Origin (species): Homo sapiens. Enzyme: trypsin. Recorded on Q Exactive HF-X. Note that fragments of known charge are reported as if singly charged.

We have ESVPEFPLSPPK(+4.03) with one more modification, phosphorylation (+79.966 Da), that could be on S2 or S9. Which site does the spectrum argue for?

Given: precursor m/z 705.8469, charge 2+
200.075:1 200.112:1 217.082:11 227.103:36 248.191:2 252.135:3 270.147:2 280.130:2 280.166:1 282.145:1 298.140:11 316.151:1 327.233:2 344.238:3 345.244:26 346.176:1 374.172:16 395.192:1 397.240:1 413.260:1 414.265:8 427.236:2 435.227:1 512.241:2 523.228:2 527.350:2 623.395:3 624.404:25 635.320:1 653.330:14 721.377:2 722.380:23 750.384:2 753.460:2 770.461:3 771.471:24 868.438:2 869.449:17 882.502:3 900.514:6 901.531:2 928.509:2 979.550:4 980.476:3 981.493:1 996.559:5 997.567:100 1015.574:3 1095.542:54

Take y6 at 722.380, y7 at 869.449 and y9 at 1095.542: this evidence fits S9 and not S2. Localized to S9: ESVPEFPLS(+79.97)PPK(+4.03).

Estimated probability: 0.99
Peak annotations: 997.567 y9-H3PO4 | 1095.542 y9 | 227.103 PE internal | 345.244 y3 | 624.404 y6-H3PO4 | 771.471 y7-H3PO4 | 722.380 y6 | 869.449 y7 | 374.172 PEF internal | 298.140 b3-H2O | 217.082 b2 | 414.265 y4-H3PO4 | 900.514 y8-H3PO4 | 980.476 y8-H2O | 248.191 y2 | 327.233 y3-H2O | 527.350 y5-H3PO4 | 901.531 y8-H3PO4 isotope | 512.241 y4 | 316.151 b3 | 435.227 y7^2+ | 981.493 y8-H2O isotope | 395.192 b4-H2O